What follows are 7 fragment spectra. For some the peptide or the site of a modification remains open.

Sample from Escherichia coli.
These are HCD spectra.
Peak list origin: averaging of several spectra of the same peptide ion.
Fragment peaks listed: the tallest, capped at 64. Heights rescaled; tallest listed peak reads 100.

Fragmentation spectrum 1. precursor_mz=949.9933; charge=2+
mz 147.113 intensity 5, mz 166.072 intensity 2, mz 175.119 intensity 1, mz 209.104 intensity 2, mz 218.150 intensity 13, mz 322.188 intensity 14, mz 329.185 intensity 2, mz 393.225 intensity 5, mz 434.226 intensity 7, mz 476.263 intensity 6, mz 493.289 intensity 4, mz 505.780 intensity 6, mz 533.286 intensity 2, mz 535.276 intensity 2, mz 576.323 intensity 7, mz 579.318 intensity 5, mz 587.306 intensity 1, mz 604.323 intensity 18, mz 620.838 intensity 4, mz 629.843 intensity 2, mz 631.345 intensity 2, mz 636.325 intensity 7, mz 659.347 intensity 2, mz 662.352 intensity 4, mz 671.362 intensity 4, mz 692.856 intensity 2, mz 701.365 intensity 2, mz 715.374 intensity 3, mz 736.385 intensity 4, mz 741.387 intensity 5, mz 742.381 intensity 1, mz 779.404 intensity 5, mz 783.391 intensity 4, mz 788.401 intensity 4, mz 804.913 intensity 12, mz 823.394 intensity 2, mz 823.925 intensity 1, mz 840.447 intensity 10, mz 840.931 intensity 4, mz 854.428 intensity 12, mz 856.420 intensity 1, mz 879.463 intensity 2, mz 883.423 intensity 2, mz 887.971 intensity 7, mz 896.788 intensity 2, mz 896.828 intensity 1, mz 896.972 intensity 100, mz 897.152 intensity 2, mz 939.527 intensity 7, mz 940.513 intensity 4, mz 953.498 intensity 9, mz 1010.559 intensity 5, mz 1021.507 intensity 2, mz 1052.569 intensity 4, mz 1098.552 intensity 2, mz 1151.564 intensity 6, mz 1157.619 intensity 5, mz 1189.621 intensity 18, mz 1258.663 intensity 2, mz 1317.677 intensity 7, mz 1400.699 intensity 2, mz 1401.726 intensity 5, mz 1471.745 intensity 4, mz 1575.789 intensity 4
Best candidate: LAHA[+42.0470]M[+15.9949]GAHVVAFTTSEAK
Assignment confidence: very strong, 99%
Marked peaks: {"y1+": 147.113, "y2+": 218.150, "b3+": 322.188, "y3-H2O+": 329.185, "y4+": 434.226, "y5+": 535.276, "y6+": 636.325, "y13++": 659.347, "y7+": 783.391, "y8+": 854.428, "y9+": 953.498, "y10+": 1052.569, "y11+": 1189.621, "y13+": 1317.677}

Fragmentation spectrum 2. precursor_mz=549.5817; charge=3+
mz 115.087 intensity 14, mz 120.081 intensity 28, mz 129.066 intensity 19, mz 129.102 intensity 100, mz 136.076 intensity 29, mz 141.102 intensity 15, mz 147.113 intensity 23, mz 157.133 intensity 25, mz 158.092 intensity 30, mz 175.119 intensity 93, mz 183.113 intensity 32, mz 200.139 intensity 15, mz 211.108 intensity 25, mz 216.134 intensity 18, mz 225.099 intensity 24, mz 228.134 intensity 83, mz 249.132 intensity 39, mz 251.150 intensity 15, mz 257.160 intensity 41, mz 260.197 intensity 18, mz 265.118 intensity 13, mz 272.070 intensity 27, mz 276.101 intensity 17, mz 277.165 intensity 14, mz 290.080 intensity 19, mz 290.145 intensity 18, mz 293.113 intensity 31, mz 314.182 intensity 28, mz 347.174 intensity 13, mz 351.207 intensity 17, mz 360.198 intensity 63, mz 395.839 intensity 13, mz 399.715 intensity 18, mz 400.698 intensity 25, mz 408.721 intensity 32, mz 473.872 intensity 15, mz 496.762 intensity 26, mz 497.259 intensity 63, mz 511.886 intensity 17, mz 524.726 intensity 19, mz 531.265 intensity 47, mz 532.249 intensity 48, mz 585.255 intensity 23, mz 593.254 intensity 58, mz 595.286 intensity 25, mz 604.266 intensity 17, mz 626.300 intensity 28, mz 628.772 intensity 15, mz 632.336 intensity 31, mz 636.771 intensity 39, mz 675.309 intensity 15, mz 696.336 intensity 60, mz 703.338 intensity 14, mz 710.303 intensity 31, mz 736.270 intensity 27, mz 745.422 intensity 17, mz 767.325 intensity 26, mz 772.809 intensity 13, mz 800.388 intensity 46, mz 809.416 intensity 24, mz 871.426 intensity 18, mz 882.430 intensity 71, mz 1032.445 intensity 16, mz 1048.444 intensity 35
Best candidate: LNFSHGDY[+15.9949]AEHGQR
Assignment confidence: very strong, 99%
Marked peaks: {"F immonium": 120.081, "Y immonium": 136.076, "y1-NH3+": 158.092, "y1+": 175.119, "a2+": 200.139, "b2-NH3+": 211.108, "b2+": 228.134, "y4++": 249.132, "y3+": 360.198, "y12+++": 473.872, "y4+": 497.259, "y13+++": 511.886, "y9++": 524.726, "y10++": 593.254, "y5+": 626.300, "y11++": 636.771, "y12++": 710.303, "y13++": 767.325, "y9+": 1048.444}

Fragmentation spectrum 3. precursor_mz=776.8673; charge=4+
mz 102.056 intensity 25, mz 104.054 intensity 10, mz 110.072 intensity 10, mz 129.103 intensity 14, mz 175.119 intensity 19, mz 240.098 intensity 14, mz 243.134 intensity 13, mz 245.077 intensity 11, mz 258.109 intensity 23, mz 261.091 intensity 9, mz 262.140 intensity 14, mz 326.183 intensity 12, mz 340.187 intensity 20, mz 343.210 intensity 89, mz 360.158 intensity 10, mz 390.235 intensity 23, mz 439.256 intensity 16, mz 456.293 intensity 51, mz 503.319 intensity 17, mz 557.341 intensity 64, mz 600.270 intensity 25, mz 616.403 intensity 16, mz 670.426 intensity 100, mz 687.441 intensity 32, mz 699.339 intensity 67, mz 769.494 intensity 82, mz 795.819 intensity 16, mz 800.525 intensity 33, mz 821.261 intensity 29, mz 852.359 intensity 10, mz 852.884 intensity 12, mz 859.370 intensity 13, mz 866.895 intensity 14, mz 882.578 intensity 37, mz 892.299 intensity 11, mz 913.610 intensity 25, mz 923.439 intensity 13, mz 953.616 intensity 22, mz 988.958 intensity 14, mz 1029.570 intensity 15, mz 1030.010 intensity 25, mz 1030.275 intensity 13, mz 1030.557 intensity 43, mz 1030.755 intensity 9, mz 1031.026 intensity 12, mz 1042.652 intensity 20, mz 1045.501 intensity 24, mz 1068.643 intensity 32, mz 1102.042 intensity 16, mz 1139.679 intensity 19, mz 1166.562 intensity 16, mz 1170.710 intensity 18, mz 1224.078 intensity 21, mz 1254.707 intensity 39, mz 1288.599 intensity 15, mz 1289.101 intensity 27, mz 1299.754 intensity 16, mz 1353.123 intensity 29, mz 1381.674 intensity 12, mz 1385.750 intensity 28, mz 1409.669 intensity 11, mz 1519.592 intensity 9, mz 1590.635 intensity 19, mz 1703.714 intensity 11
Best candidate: MEPELVC[+57.0215]DSDDLDALM[+15.9949]DADALVITLPAR
Assignment confidence: very strong, 99%
Marked peaks: {"E immonium": 102.056, "M immonium": 104.054, "y1+": 175.119, "int(EL)": 243.134, "int(ADA)": 258.109, "b2+": 261.091, "y3-NH3+": 326.183, "int(PEL)": 340.187, "y3+": 343.210, "int(PELV)": 439.256, "y4+": 456.293, "y5+": 557.341, "b5+": 600.270, "y6+": 670.426, "b6+": 699.339, "y7+": 769.494, "b7+": 859.370, "y8+": 882.578, "y9+": 953.616, "y10+": 1068.643, "y11+": 1139.679, "y12+": 1254.707, "b13+": 1519.592, "b14+": 1590.635, "b15+": 1703.714}

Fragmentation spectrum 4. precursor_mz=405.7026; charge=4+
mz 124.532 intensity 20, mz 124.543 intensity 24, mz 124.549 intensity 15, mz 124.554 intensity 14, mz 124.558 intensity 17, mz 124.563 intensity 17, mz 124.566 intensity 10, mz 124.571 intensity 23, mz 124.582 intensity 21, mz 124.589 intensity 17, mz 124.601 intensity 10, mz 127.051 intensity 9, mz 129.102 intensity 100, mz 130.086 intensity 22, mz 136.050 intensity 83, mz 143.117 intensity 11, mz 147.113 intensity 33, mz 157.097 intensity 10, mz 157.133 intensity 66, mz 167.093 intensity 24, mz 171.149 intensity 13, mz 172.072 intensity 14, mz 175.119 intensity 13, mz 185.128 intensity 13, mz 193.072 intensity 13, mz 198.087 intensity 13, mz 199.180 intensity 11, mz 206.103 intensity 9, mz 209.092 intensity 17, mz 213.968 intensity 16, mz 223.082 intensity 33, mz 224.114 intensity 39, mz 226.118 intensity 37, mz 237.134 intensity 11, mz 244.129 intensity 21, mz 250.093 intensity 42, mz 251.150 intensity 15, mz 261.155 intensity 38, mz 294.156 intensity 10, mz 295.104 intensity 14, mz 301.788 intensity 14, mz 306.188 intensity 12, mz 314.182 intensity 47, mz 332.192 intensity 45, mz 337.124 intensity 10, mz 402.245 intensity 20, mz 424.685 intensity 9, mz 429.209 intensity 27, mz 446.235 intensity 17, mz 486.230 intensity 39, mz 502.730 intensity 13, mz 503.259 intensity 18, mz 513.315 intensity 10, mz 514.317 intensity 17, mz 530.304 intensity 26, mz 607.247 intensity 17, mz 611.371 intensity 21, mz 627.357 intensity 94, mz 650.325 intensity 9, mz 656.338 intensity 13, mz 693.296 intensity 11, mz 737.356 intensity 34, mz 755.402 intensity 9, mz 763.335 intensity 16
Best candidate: G[+15.9949]GHSGGEIHVGLGNANK
Assignment confidence: strong, 90%
Marked peaks: {"y1-H2O+": 129.102, "y1-NH3+": 130.086, "y1+": 147.113, "y2-NH3+": 244.129, "b3-H2O+": 250.093, "y2+": 261.155, "int(HVG)": 294.156, "y3-H2O+": 314.182, "y3+": 332.192, "b4-H2O+": 337.124, "b9++": 424.685, "y4-NH3+": 429.209, "y4+": 446.235, "y5-NH3+": 486.230, "b11++": 502.730, "y5+": 503.259, "y7-NH3+": 656.338, "b8-H2O+": 693.296, "y8-NH3+": 755.402}

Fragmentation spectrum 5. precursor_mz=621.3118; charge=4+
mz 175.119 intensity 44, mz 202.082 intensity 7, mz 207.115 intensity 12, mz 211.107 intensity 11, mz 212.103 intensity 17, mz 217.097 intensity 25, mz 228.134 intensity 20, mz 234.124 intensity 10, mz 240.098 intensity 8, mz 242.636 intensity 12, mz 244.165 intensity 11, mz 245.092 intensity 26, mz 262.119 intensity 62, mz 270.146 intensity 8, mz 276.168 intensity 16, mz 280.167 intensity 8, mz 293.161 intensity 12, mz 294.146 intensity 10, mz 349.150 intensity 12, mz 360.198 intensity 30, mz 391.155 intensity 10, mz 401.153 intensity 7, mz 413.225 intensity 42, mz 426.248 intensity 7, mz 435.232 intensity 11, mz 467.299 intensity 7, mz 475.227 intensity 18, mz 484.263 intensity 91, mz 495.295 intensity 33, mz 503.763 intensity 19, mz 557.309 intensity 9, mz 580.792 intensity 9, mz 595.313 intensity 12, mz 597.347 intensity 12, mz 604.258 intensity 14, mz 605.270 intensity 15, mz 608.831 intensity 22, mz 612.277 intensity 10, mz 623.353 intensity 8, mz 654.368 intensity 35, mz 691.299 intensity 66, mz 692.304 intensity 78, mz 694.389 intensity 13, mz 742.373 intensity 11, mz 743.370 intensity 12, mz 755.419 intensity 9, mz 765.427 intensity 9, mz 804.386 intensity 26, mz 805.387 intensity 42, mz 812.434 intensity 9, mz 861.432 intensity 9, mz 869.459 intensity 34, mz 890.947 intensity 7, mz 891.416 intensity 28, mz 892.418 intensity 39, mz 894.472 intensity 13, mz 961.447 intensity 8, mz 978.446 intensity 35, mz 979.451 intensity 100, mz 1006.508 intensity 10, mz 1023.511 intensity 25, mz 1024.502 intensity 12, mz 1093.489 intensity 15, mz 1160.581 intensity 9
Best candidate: VQM[+15.9949]LAQAAEEH[+42.0106]PLHGGTGIAHTR
Assignment confidence: very strong, 99%
Marked peaks: {"y1+": 175.119, "y3++": 207.115, "b2-NH3+": 211.107, "b2+": 228.134, "y4-NH3++": 234.124, "y4++": 242.636, "y2+": 276.168, "y3+": 413.225, "y9++": 435.232, "y4+": 484.263, "b5-CH4SO+": 495.295, "y10++": 503.763, "y5+": 597.347, "y12++": 608.831, "b6-CH4SO+": 623.353, "y6+": 654.368, "b7-CH4SO+": 694.389, "y7+": 755.419, "b8-CH4SO+": 765.427, "y8+": 812.434, "y9+": 869.459, "b9-CH4SO+": 894.472, "y10+": 1006.508, "b10-CH4SO+": 1023.511, "b10-CH4SO+ iso1": 1024.502}

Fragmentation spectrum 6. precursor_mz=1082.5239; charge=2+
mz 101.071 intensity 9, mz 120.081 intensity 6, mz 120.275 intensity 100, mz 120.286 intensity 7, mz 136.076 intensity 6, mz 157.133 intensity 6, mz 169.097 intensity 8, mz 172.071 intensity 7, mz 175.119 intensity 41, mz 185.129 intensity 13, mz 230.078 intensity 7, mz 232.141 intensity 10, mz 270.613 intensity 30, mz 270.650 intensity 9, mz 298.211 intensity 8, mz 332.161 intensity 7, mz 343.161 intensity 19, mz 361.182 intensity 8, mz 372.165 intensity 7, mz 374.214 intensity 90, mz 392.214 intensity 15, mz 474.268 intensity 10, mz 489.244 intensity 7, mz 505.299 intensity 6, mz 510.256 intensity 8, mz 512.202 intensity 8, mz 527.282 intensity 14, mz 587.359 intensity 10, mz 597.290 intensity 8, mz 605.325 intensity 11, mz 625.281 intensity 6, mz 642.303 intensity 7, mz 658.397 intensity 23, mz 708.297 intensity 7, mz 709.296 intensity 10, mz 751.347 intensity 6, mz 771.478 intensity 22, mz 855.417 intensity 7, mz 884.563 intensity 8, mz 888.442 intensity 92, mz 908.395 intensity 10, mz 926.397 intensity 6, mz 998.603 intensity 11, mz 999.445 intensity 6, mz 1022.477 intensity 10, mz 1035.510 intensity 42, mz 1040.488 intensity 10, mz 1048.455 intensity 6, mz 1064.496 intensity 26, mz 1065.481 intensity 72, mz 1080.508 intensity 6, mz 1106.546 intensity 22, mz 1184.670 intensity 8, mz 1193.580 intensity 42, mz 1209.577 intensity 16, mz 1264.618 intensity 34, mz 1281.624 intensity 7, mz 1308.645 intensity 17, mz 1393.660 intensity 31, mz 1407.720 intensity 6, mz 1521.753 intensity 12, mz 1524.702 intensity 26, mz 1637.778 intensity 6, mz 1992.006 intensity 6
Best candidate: LGEDNINVVEGNEQF[+0.9840]ISASK
Assignment confidence: weak, 60%
Marked peaks: {"Q immonium": 101.071, "F immonium": 120.081, "int(DNI)": 343.161, "y4-H2O+": 374.214, "y4+": 392.214, "y5+": 505.299, "b5-NH3+": 512.202, "y11-NH3++": 597.290, "b6-NH3+": 625.281, "b6+": 642.303, "b8+": 855.417, "y10-NH3+": 1064.496, "b10-H2O+": 1065.481}

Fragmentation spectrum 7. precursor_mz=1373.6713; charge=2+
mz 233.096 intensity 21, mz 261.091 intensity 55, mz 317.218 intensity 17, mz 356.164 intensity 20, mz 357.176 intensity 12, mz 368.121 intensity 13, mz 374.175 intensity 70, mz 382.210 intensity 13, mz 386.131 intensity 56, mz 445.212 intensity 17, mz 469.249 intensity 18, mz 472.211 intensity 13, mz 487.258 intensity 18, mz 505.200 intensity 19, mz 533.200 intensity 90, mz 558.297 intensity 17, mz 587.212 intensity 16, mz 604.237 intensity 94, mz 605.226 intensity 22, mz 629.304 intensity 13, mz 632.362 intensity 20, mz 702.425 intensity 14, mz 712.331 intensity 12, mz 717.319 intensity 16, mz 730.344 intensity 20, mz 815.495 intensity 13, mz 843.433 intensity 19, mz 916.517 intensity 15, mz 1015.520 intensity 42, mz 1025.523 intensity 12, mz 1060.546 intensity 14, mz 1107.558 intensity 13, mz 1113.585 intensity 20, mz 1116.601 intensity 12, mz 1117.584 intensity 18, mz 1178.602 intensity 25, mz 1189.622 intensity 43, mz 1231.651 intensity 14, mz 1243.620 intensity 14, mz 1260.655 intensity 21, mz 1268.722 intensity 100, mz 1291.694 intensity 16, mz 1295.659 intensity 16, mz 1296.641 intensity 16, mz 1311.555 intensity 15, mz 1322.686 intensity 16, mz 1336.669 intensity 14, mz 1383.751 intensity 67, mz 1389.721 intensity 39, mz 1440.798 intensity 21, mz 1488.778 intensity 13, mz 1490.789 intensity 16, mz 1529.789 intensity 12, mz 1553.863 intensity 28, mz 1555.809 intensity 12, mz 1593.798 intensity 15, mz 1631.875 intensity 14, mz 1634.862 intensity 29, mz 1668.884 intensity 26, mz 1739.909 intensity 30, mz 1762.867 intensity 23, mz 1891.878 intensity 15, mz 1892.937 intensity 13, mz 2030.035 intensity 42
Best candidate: [+27.9949]-ENNFALPAVNC[+57.0215]VGTDSINAVLETAAK
Assignment confidence: strong, 90%
Marked peaks: {"b3-H2O+": 368.121, "int(PAVN)": 382.210, "b3+": 386.131, "a4+": 505.200, "b4+": 533.200, "b5-NH3+": 587.212, "b5+": 604.237, "y6+": 632.362, "b6+": 717.319, "y9+": 916.517, "y20++": 1015.520, "y12+": 1231.651, "y14+": 1389.721, "y15+": 1488.778, "y17+": 1762.867, "y20+": 2030.035}